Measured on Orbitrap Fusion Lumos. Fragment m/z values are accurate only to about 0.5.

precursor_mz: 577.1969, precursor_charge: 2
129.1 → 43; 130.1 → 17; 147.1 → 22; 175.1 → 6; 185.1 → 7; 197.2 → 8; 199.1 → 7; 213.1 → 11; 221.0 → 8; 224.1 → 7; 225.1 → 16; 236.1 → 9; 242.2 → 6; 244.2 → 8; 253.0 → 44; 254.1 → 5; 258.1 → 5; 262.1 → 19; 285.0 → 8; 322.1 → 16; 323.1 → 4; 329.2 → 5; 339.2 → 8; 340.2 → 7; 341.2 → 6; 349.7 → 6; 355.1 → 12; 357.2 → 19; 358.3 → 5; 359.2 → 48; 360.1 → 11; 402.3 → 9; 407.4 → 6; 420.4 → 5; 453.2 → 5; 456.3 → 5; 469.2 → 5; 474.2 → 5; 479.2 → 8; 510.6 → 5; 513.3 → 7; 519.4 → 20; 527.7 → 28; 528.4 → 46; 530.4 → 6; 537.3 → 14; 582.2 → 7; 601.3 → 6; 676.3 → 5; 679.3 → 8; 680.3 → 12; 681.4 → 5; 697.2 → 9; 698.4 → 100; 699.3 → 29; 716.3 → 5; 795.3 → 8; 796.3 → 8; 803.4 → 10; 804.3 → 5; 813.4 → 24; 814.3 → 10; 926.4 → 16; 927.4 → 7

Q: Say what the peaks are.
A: 359.2 [y3] | 528.4 [precursor-H3PO4++] | 253.0 [b2] | 129.1 [y1-H2O] | 147.1 [y1] | 262.1 [y2] | 322.1 [b3-H3PO4] | 225.1 [a2] | 680.3 [b5] | 360.1 [y3 isotope] | 803.4 [y7-H3PO4] | 697.2 [b6-H3PO4] | 236.1 [b2-NH3] | 402.3 [y7-H3PO4++] | 795.3 [b6] | 244.2 [y2-H2O] | 582.2 [b5-H3PO4] | 474.2 [y4] | 681.4 [b5 isotope] | 716.3 [y6-H2O] | 456.3 [y4-H2O] | 453.2 [b4-H3PO4] | 804.3 [y7-H3PO4 isotope]

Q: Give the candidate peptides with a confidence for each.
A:
* DHS[Phospho]MEDPDK	0.99

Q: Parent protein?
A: (E3-independent) E2 ubiquitin-conjugating enzyme UBE2O (Ube2o, Q6ZPJ3), residues 404 to 412.

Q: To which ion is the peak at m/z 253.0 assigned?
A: Ion: b2. m/z: 253.0. Corresponds to the first 2 residues (DH), charge 1+.